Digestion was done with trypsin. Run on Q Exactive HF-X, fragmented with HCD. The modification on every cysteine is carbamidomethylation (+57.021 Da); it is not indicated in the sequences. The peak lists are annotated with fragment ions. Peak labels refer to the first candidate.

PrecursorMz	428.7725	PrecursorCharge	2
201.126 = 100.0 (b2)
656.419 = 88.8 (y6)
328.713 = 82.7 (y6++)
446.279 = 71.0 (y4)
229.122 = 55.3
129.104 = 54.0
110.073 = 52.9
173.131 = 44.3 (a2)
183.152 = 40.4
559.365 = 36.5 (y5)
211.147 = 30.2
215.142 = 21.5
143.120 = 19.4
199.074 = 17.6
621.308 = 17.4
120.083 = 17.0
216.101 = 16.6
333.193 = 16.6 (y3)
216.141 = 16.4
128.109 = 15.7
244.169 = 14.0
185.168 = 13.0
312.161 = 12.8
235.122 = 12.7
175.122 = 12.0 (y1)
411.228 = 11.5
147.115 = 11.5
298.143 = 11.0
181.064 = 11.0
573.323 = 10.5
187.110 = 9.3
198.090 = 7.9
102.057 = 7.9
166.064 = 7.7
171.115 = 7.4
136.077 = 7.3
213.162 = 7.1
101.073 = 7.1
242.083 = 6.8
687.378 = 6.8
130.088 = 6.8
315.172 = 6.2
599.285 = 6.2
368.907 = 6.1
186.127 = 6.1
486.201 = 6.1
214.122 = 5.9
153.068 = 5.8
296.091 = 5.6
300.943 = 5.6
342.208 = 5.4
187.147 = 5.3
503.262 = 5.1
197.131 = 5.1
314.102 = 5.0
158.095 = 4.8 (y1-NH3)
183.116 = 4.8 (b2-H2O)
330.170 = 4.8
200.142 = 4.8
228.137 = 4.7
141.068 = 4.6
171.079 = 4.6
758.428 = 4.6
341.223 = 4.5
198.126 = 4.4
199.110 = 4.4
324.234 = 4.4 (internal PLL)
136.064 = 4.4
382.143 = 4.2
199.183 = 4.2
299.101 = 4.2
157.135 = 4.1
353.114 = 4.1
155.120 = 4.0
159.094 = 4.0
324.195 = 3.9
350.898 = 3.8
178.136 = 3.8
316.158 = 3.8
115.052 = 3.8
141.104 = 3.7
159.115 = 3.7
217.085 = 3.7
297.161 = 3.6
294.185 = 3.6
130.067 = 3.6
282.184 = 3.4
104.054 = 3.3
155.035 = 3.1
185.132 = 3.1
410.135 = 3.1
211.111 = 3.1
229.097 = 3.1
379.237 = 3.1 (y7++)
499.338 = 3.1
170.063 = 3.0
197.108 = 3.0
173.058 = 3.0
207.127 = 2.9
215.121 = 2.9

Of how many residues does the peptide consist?
Length: 8 residues.

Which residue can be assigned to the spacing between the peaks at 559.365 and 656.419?
Gap: 97.054 | Match: proline (P) | Residue mass: 97.053

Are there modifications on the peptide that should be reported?
No, none.

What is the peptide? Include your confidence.
VTPLLASR - secure, 99%

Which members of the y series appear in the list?
y1, y3, y4, y5, y6 and y7.

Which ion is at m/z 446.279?
That peak, m/z 446.279, is y4: the last 4 residues (LASR), charge 1+.

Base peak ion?
m/z 201.126 is identified as b2, representing the first 2 residues (VT), charge 1+.

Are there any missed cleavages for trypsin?
None were missed.